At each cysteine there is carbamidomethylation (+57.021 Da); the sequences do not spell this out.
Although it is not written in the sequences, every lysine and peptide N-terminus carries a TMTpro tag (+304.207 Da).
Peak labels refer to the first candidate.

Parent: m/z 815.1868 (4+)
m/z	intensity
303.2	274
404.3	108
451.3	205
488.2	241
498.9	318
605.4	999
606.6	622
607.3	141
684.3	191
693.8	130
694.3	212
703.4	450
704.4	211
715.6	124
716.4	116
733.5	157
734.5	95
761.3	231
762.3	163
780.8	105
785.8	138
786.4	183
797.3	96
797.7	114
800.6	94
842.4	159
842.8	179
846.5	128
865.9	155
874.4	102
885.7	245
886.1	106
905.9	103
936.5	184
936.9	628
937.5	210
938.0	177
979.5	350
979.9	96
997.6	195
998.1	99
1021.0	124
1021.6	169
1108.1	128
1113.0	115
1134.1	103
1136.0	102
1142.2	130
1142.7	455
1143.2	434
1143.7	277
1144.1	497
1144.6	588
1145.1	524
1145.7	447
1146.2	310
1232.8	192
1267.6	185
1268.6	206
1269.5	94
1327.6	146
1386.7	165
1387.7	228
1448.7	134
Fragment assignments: 451.3 = y1 +K, 605.4 = y3 +PG, 303.2 = y3++, 734.5 = y4 +E, 936.9 = y15++, 404.3 = b1 +V, 703.4 = b3 +LW, 800.6 = b4 +P, 1386.7 = b10, 1327.6 = b22++, 704.4 = b3 13C
Potential peptides:
  VLWPVEDGGEPQDLGQVVTEAEPGK, probability 90%
Modified residues: only the fixed ones
Precursor error: +2.1 ppm
Intensity explained: 23%
Backbone bonds with an ion: 7 of 24
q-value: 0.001
Protein match: Transcriptional regulator, ArsR family (KY5_7522c, A0A291QL40)
Taxon: Streptomyces formicae
Precursor neutral mass: 3256.718 Da
Stretches of unproven order: L2-W3, V5-E10, P11-A21, P23-G24

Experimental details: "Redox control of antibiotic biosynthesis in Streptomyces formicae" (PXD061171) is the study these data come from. The analysed material came from Streptomyces formicae. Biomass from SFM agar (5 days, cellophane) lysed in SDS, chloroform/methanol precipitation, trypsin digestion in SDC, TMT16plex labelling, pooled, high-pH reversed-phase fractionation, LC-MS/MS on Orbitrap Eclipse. Protease used: trypsin. Instrument used: Orbitrap Eclipse. Fragmentation used: CID. Fragment m/z values are accurate only to about 0.5.